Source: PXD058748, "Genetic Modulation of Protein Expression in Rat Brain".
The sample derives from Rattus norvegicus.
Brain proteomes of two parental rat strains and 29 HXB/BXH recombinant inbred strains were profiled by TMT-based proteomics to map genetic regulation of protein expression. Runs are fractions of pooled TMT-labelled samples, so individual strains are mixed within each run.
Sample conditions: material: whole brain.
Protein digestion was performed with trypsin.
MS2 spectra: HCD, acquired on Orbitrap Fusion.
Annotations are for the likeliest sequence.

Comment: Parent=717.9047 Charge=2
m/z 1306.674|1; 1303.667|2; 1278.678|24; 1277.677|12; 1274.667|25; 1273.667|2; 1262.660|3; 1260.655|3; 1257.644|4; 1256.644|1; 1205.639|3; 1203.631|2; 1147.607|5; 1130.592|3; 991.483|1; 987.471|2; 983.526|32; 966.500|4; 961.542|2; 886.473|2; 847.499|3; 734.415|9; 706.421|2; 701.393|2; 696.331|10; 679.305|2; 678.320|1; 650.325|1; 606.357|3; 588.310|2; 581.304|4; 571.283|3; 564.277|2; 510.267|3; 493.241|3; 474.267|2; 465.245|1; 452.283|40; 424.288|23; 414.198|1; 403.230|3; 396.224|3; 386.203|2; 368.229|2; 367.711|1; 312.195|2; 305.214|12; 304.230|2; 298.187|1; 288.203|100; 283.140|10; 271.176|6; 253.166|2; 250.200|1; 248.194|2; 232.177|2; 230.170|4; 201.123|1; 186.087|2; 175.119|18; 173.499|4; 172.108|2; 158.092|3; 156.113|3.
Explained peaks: 158.092 y1-NH3; 175.119 y1; 186.087 internal GQ; 271.176 y2-NH3; 283.140 internal PGQ; 288.203 y2; 305.214 intact tag; 386.203 y3-NH3; 396.224 internal PGQL; 403.230 y3; 414.198 internal LNAD; 424.288 a1; 452.283 b1; 474.267 y4; 510.267 internal PGQLN; 571.283 y5-NH3; 581.304 internal PGQLNA; 588.310 y5; 606.357 b3; 701.393 y6; 706.421 a4; 734.415 b4; 847.499 b5; 886.473 y8; 961.542 b6; 966.500 y9-NH3; 983.526 y9; 1147.607 b8
Shortlist:
* (tmtpro)-FPGQLNADLR: confident, 99%
Calculated mass: 1433.7952 Da | Precursor error: -0.2 ppm | Intensity explained: 69% | Cleavages seen: 9 of 9 | Precursor neutral mass: 1433.795 Da